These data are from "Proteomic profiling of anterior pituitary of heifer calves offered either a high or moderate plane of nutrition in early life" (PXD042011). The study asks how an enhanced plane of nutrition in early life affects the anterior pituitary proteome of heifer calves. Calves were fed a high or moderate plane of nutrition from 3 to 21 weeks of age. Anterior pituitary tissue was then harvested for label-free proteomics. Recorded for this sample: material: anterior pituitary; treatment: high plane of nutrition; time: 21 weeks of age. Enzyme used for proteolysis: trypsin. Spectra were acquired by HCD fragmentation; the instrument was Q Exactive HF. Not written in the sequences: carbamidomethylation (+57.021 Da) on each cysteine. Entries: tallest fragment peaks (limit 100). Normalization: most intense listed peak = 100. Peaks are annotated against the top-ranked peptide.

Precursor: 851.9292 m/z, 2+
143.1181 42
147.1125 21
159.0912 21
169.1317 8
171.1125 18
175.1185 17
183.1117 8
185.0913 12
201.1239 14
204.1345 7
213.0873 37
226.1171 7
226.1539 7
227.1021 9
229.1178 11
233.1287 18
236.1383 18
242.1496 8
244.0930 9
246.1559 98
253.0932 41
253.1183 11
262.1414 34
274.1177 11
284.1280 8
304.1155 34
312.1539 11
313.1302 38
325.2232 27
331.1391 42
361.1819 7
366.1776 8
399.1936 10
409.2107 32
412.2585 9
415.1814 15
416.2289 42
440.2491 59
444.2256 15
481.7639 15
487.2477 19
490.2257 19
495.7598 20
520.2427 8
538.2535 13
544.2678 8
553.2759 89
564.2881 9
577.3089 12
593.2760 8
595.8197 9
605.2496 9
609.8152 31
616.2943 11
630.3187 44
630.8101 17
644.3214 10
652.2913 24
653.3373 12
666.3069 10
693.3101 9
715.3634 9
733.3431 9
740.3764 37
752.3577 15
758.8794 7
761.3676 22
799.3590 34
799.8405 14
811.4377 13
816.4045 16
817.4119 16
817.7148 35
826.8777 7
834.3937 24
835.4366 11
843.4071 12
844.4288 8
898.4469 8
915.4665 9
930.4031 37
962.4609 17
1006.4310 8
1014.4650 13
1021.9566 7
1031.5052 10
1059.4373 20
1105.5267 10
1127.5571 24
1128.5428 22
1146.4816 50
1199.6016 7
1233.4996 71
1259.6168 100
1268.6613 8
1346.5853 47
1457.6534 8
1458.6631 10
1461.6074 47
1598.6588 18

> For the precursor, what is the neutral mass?
1701.844 Da, calculated as (m/z − 1.00728) × 2.

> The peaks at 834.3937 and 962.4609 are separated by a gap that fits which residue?
Delta = 128.0672; match: glutamine (Q) (residue mass 128.0586).

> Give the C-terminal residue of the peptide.
Arginine, written R.

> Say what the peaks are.
1259.6168 (y11), 246.1559 (y2), 630.3187 (y11^2+), 416.2289 (a4), 331.1391 (b3), 313.1302 (b3-H2O), 834.3937 (y7), 159.0912 (W immonium), 490.2257 (y4), 175.1185 (y1), 962.4609 (y8), 444.2256 (b4), 843.4071 (precursor-NH3^2+), 274.1177 (b2), 715.3634 (y13^2+), 605.2496 (y5), 733.3431 (y6), 361.1819 (y3), 758.8794 (y14^2+)

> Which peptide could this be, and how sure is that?
WSGLPSLQTKDEDAR
Assignment confidence: 0.90

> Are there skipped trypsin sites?
It contains 1, located after K10.

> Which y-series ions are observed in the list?
y1, y2, y3, y4, y5, y6, y7, y8, y11, y13 and y14.